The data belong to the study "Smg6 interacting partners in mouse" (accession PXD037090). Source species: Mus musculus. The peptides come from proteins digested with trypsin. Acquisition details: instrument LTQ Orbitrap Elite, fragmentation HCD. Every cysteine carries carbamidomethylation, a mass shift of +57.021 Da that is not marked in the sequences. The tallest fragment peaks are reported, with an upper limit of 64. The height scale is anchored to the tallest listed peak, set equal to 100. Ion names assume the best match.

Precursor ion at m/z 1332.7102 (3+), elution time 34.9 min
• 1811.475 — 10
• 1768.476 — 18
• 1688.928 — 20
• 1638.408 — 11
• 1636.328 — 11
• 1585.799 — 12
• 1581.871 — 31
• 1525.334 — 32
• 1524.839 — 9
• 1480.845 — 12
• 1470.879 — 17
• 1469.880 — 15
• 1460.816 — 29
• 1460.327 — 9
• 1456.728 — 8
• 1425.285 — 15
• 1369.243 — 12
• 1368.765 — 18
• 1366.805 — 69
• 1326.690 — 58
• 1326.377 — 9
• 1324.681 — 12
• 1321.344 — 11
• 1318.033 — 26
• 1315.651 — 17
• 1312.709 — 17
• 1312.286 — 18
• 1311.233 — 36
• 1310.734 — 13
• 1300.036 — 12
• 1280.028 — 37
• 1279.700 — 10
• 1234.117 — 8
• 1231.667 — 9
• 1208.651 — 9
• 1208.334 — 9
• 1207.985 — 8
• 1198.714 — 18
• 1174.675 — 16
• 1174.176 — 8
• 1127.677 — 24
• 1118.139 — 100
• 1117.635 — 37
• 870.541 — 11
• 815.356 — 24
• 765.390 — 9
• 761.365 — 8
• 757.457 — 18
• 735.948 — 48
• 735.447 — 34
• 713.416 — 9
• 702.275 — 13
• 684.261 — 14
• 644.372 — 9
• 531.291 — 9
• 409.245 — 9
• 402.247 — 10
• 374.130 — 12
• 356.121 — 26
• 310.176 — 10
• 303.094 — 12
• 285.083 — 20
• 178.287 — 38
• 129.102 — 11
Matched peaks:
- 402.247: y3
- 531.291: y4
- 644.372: y5
- 713.416: b7
- 757.457: y6
- 870.541: y7
- 1127.677: y10
- 1198.714: y11
- 1315.651: b24 2+
- 1326.690: precursor-H2O 3+
- 1366.805: y13
- 1480.845: y14
- 1585.799: y29 2+
Top hit: SLLGKDVLFLKDCVGPEVENACANPAAGTVILLENLR 90%
Elemental formula: C175H291N47O55S2; Mass error: +5.7 ppm; Bond coverage: 11 of 36; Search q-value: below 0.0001; From protein: Phosphoglycerate kinase 1 (Pgk1, P09411); Protein's organism: Mus musculus; Measured neutral mass: 3995.109 Da; Residues the ladder does not order: S1-V7, F9-A23, P25-A26, G28-V30, N35-R37